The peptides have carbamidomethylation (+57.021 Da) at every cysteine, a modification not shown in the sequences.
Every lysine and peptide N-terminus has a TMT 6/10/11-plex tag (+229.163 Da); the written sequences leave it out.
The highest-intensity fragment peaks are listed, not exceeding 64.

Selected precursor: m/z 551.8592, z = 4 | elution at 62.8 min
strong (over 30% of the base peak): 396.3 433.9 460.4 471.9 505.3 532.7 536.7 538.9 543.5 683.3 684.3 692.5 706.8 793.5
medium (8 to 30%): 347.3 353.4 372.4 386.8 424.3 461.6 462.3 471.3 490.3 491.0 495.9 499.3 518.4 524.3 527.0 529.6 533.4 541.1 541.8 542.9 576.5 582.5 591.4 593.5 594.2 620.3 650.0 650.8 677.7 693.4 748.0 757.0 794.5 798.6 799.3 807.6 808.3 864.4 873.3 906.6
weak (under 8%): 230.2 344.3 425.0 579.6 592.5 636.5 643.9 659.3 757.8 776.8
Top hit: KLKGAILTTMLATR - confident, 99%
Molecular formula: C91[13C]12H185N22[15N]3O24S
Backbone bonds with an ion: 9 of 13
Order taken from the database: K1-K3, G4-A5, T13-R14
Peak annotations:
- y3, 347.3
- y4, 460.4
- y4 13C, 461.6
- b8^3, 505.3
- b3^2, 529.6
- b9^3, 538.9
- y5, 591.4
- y5 13C, 592.5
- b5^2, 593.5
- b12^3, 643.9
- b6^2, 650.0
- y6, 692.5
- y6 13C, 693.4
- b7^2, 706.8
- b8^2, 757.0
- y7, 793.5
- y7 13C, 794.5
- b9^2, 807.6
- b10^2, 873.3
- y8, 906.6

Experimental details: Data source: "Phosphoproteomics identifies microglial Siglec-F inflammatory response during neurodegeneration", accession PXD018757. The material is from Mus musculus. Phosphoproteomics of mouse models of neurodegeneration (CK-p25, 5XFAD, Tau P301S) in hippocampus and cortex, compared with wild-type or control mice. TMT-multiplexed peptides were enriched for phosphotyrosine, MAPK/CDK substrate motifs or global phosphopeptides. Sample conditions: method: TMT labelled, phosphopeptide enrichment, LC-MS/MS. enzyme=trypsin. The technique used to fragment the peptides was CID. The fragment scans are low resolution (about ±0.5 m/z).